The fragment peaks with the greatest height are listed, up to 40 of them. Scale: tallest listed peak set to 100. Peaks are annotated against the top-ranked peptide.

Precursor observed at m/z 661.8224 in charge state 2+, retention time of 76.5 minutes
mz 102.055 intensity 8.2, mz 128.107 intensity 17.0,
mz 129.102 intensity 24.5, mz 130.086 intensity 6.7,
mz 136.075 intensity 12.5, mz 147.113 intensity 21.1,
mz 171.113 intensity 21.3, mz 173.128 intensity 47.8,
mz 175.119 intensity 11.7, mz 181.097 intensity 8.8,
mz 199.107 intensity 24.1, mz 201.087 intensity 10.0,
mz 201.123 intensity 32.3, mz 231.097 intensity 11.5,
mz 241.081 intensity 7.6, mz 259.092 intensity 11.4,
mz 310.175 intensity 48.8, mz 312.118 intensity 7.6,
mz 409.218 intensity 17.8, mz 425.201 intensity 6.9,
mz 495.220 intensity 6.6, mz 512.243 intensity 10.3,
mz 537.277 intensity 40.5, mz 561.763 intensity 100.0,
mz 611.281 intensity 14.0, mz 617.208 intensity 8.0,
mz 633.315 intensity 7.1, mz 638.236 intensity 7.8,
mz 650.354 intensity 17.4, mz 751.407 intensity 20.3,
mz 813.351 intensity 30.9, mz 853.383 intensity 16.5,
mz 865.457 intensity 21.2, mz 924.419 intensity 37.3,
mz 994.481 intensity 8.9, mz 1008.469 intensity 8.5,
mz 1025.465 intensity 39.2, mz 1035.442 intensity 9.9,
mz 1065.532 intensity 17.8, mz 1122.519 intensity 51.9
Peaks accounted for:
129.102 y1-H2O
130.086 y1-NH3
136.075 imm Y
147.113 y1
171.113 internal-TP-CO
173.128 a2
181.097 internal-TP-H2O
199.107 internal-TP
201.123 b2
310.175 y2
425.201 y3
512.243 internal-PTANQ
561.763 y9 2+
611.281 y4
853.383 y6
924.419 y7
1025.465 y8
1122.519 y9
Candidate: VTPTANQWDYK, probability 0.99
Modified residues: none
Calculated monoisotopic mass: 1321.6303 Da
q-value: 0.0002
From protein: Inositol 1,4,5-trisphosphate-gated calcium channel ITPR3 (ITPR3, Q14573)
Protein positions: 1579-1589
Taxon: Homo sapiens
Probable second peptide in the scan: EEAENTLQSFR, charge 2, m/z 662.31; its peaks: y1 175.119, b2 259.092, y3 409.218, y4 537.277, y6 751.407, y7 865.457, y9 1065.532

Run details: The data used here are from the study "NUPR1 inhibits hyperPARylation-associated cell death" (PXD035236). The sample was prepared from Homo sapiens. Recorded for this sample: strain: MiaPaCa-2; material: cell lysate immunoprecipitate; genotype: Flag-NUPR1 overexpression; treatment: glucose starvation; time: 24 h; extract: anti-Flag immunoprecipitation. Protein cleavage by trypsin. MS instrument: Q Exactive Plus | fragmentation: HCD.